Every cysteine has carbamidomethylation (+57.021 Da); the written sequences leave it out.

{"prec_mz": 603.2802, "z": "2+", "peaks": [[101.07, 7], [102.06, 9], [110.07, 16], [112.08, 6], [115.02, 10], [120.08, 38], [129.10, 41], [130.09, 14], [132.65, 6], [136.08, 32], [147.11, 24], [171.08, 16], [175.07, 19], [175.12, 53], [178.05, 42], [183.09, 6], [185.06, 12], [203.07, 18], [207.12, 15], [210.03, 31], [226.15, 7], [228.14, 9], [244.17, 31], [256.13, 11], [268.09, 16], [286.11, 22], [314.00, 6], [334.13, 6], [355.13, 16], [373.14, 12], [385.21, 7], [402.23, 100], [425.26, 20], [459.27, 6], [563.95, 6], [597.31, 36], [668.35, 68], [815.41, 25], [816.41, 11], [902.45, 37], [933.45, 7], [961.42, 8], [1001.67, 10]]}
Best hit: DSTSFAGDLHR 99%
Theoretical neutral mass: 1204.5473 Da
Precursor mass error: -1.2 ppm
Matched intensity: 42%
Bonds covered: 7 of 10
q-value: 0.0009
Assigned peaks: [(110.07, "imm(H)"), (120.08, "imm(F)"), (175.07, "a2+"), (175.12, "y1+"), (185.06, "b2-H2O+"), (203.07, "b2+"), (286.11, "b3-H2O+"), (373.14, "b4-H2O+"), (425.26, "y3+"), (597.31, "y5+"), (668.35, "y6+"), (815.41, "y7+"), (902.45, "y8+")]

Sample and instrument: The proteins had been digested by trypsin. Data acquired on Orbitrap Fusion. Fragment m/z values are singly charged equivalents where a charge could be assigned, and as recorded otherwise.